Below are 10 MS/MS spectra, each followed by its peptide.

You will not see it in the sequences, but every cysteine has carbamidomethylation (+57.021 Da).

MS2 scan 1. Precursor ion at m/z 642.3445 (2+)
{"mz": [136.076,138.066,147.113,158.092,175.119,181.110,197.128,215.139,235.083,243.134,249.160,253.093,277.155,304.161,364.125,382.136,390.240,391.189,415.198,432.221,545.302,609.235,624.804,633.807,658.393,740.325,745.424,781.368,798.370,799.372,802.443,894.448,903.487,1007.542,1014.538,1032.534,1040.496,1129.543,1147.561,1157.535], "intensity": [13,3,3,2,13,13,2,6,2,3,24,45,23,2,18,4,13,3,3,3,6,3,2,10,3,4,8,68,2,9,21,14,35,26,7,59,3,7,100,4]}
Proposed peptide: YILLPYMQSR
Match confidence: 90%
Could also be: none close
Molecular formula: C60H94N14O15S; Measured neutral mass: 1282.674 Da; Order taken from the database: Y1-I2, P5-S9
Peaks accounted for:
- 136.076: imm. Y
- 158.092: y1-NH3+
- 175.119: y1+
- 249.160: a2+
- 277.155: b2+
- 390.240: b3+
- 391.189: y6++
- 745.424: b6-H2O+
- 781.368: y6+
- 894.448: y7+
- 1007.542: y8+

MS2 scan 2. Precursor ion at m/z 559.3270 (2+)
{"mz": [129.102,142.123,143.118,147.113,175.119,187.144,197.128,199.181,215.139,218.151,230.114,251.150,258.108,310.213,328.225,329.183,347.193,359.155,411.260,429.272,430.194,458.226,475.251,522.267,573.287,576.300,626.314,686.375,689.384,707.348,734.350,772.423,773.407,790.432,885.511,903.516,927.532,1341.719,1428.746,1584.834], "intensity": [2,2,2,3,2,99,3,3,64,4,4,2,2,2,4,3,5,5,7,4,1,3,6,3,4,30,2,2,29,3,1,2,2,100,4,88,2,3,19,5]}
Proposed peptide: TLITITQEAK
Match confidence: 99%
Could also be: none close
Molecular formula: C49H88N12O17; Measured neutral mass: 1116.639 Da; Order taken from the database: T1-L2
Peaks accounted for:
- 129.102: y1-H2O+
- 147.113: y1+
- 187.144: a2+
- 197.128: b2-H2O+
- 215.139: b2+
- 218.151: y2+
- 230.114: TQ internal
- 258.108: QE internal
- 310.213: b3-H2O+
- 328.225: b3+
- 329.183: y3-H2O+
- 347.193: y3+
- 359.155: TQE internal
- 411.260: b4-H2O+
- 429.272: b4+
- 430.194: TQEA internal
- 458.226: y4-NH3+
- 475.251: y4+
- 576.300: y5+
- 689.384: y6+
- 772.423: y7-H2O+
- 773.407: y7-NH3+
- 790.432: y7+
- 885.511: y8-H2O+
- 903.516: y8+

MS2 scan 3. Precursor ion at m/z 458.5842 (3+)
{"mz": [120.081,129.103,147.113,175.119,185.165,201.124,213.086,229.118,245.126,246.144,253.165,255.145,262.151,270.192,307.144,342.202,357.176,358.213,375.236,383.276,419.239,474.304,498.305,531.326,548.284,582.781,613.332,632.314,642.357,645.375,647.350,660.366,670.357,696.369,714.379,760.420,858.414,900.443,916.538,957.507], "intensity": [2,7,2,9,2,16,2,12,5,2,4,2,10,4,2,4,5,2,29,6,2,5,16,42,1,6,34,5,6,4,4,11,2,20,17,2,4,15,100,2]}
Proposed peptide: RIIDDTEGVLSR
Match confidence: 99%
Could also be: none close
Molecular formula: C57H100N18O21; Measured neutral mass: 1372.731 Da; Order taken from the database: R1-I2
Peaks accounted for:
- 175.119: y1+
- 201.124: LS internal
- 229.118: ID internal
- 245.126: y2-NH3+
- 253.165: b2-NH3+
- 262.151: y2+
- 270.192: b2+
- 342.202: IID internal
- 358.213: y3-NH3+
- 375.236: y3+
- 383.276: b3+
- 474.304: y4+
- 498.305: b4+
- 531.326: y5+
- 548.284: b10-NH3++
- 613.332: b5+
- 642.357: y6-H2O+
- 660.366: y6+
- 696.369: b6-H2O+
- 714.379: b6+
- 900.443: b8+

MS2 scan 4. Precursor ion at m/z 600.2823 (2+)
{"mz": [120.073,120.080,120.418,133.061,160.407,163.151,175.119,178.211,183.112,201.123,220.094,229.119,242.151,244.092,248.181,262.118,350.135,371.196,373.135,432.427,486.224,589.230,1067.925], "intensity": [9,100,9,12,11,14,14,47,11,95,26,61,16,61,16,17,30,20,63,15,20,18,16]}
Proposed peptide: DQELLSFFNS
Match confidence: 90%
Could also be: none close
Molecular formula: C54H78N12O19; Measured neutral mass: 1198.550 Da; Order taken from the database: D1-Q2, L5-F8, N9-S10
Peaks accounted for:
- 120.080: imm. F
- 183.112: LS-H2O internal
- 201.123: LS internal
- 220.094: y2+
- 244.092: b2+
- 262.118: FN internal
- 350.135: y3-NH3+
- 373.135: b3+
- 486.224: b4+

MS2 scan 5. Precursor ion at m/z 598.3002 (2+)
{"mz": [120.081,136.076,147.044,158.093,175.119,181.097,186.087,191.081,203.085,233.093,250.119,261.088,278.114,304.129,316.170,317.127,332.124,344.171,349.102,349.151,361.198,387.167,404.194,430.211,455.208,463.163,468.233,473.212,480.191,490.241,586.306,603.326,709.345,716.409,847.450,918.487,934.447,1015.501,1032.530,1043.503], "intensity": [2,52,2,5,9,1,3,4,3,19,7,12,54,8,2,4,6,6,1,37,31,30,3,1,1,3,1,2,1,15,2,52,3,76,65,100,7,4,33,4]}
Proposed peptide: YNAMILEWR
Match confidence: 99%
Could also be: none close
Molecular formula: C55H82N14O14S; Measured neutral mass: 1194.586 Da; Order taken from the database: none
Peaks accounted for:
- 136.076: imm. Y
- 158.093: y1-NH3+
- 175.119: y1+
- 186.087: NA internal
- 203.085: AM internal
- 250.119: a2+
- 261.088: b2-NH3+
- 278.114: b2+
- 316.170: AMI internal
- 317.127: NAM internal
- 332.124: b3-NH3+
- 344.171: y2-NH3+
- 349.151: b3+
- 361.198: y2+
- 430.211: NAMI internal
- 463.163: b4-NH3+
- 473.212: y3-NH3+
- 480.191: b4+
- 490.241: y3+
- 603.326: y4+
- 716.409: y5+
- 847.450: y6+
- 918.487: y7+
- 1015.501: y8-NH3+
- 1032.530: y8+

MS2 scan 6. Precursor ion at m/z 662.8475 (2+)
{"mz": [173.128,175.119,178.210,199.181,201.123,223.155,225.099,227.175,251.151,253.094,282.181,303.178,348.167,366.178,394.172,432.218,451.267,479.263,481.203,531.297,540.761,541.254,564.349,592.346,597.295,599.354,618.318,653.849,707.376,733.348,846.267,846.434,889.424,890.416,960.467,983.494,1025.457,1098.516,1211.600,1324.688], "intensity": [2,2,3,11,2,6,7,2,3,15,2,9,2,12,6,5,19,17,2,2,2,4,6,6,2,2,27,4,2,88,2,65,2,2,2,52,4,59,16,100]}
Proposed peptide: LLDHIDSVEAGR
Match confidence: 99%
Could also be: none close
Molecular formula: C56H93N17O20; Measured neutral mass: 1323.680 Da; Order taken from the database: A10-G11
Peaks accounted for:
- 175.119: y1+
- 199.181: a2+
- 223.155: HI-CO internal
- 225.099: DH-CO internal
- 227.175: b2+
- 251.151: HI internal
- 253.094: DH internal
- 303.178: y3+
- 366.178: LDH internal
- 432.218: y4+
- 451.267: a4+
- 479.263: b4+
- 481.203: DHID internal
- 531.297: y5+
- 540.761: y10-H2O++
- 541.254: y10-NH3++
- 564.349: a5+
- 592.346: b5+
- 597.295: y11-H2O++
- 618.318: y6+
- 653.849: parent-H2O++
- 707.376: b6+
- 733.348: y7+
- 846.434: y8+
- 983.494: y9+
- 1098.516: y10+
- 1211.600: y11+
- 1324.688: parent+

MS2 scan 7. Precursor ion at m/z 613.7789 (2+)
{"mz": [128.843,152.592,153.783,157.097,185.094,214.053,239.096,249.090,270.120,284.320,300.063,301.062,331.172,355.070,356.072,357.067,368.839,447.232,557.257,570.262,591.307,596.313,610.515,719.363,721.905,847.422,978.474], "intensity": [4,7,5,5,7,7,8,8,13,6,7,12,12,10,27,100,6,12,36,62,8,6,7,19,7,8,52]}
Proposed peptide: TM(+15.99)MQQSSELR
Match confidence: 90%
Could also be: none close
Molecular formula: C47H83N15O19S2; Measured neutral mass: 1225.543 Da; Order taken from the database: T1-M2, S6-R10
Peaks accounted for:
- 249.090: b2+
- 591.307: y5+
- 719.363: y6+
- 847.422: y7+
- 978.474: y8+

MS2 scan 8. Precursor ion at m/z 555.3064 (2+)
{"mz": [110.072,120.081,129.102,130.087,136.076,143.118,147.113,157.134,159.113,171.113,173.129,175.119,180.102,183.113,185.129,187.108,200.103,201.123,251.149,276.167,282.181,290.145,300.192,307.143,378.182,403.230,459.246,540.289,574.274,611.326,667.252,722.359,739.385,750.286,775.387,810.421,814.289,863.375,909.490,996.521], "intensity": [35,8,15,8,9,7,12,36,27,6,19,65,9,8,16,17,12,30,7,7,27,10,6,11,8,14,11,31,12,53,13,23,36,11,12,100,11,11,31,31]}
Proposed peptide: LSVAQAHLDR
Match confidence: 99%
Could also be: none close
Molecular formula: C47H80N16O15; Measured neutral mass: 1108.598 Da; Order taken from the database: none
Peaks accounted for:
- 110.072: imm. H
- 143.118: VA-CO internal
- 159.113: SV-CO internal
- 171.113: VA internal
- 173.129: a2+
- 175.119: y1+
- 183.113: b2-H2O+
- 187.108: SV internal
- 200.103: AQ internal
- 201.123: b2+
- 251.149: HL internal
- 282.181: b3-H2O+
- 290.145: y2+
- 300.192: b3+
- 403.230: y3+
- 459.246: b9-H2O++
- 540.289: y4+
- 611.326: y5+
- 722.359: y6-NH3+
- 739.385: y6+
- 810.421: y7+
- 909.490: y8+
- 996.521: y9+

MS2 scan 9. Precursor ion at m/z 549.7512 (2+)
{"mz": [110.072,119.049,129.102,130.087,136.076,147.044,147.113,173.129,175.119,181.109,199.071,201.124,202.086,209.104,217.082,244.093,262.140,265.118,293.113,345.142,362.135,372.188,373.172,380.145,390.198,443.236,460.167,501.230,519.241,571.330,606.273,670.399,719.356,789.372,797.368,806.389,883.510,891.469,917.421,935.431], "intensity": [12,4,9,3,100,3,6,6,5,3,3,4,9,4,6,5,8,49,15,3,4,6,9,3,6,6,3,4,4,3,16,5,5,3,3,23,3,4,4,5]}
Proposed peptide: YESLSEQDK
Match confidence: 99%
Could also be: none close
Molecular formula: C46H71N11O20; Measured neutral mass: 1097.488 Da; Order taken from the database: none
Peaks accounted for:
- 129.102: y1-H2O+
- 130.087: y1-NH3+
- 136.076: imm. Y
- 147.113: y1+
- 173.129: SL-CO internal
- 199.071: ES-H2O internal
- 201.124: SL internal
- 217.082: ES internal
- 244.093: QD internal
- 262.140: y2+
- 265.118: a2+
- 293.113: b2+
- 345.142: SEQ internal
- 362.135: b3-H2O+
- 372.188: y3-H2O+
- 373.172: y3-NH3+
- 380.145: b3+
- 390.198: y3+
- 460.167: SEQD internal
- 501.230: y4-H2O+
- 519.241: y4+
- 606.273: y5+
- 719.356: y6+
- 806.389: y7+
- 917.421: y8-H2O+
- 935.431: y8+

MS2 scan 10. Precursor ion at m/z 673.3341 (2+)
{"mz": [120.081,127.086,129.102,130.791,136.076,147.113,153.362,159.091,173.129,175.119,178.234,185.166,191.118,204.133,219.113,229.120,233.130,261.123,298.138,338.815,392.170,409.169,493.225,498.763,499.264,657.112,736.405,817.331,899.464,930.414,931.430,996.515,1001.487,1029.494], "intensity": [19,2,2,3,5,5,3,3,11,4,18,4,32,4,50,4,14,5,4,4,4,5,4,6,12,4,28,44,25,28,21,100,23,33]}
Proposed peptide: AFMPYSFGNLAK
Match confidence: 90%
Could also be: none close
Molecular formula: C64H92N14O16S; Measured neutral mass: 1344.654 Da; Order taken from the database: A1-F2, S6-A11
Peaks accounted for:
- 120.081: imm. F
- 129.102: y1-H2O+
- 136.076: imm. Y
- 147.113: y1+
- 191.118: a2+
- 219.113: b2+
- 233.130: PY-CO internal
- 261.123: PY internal
- 498.763: y9++
- 736.405: y7+
- 899.464: y8+
- 996.515: y9+

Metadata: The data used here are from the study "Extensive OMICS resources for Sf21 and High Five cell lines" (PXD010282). Species in the dataset: Spodoptera frugiperda and Trichoplusia ni. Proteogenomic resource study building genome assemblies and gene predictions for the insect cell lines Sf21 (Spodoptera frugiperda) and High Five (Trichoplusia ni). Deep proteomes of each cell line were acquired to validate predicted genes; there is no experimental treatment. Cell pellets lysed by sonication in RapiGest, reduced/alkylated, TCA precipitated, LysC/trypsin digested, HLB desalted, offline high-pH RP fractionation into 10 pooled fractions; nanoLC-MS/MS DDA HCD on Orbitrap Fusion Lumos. Protein digestion was performed with trypsin. Peaks come from MaxQuant's processed lists, in which most multiply charged fragments are given as 1+.